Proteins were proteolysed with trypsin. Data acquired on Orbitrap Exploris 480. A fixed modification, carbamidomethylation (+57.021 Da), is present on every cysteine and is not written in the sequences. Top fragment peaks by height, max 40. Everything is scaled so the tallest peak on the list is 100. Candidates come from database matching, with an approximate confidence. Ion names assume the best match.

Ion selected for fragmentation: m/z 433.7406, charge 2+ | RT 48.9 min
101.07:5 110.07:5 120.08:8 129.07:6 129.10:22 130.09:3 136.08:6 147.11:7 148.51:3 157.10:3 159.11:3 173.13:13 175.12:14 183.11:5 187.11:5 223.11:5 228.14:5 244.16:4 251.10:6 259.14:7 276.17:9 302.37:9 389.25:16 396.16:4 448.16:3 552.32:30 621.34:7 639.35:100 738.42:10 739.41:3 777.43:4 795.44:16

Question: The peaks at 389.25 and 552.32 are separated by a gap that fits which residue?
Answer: Delta = 163.07; match: tyrosine (Y) (residue mass 163.06).

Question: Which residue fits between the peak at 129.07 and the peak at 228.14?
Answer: Observed 99.07, residue mass 99.07, matched to valine (V).

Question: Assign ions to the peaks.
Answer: 175.12 y(1) +R; 276.17 y(2) +T; 389.25 y(3) +L; 552.32 y(4) +Y; 639.35 y(5) +S; 738.42 y(6) +V; 795.44 y(7) +G; 129.07 b(2) +AG; 228.14 b(3) +V; 259.14 y(2)-NH3; 621.34 y(5)-H2O; 777.43 y(7)-H2O; 101.07 a(2); 129.10 int. GV-CO; 157.10 int. GV; 159.11 int. VS-CO; 187.11 int. VS; 223.11 int. SY-CO; 251.10 int. SY; 136.08 immonium Y

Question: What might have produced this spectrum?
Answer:
* AGVSYLTR (firm, 99%)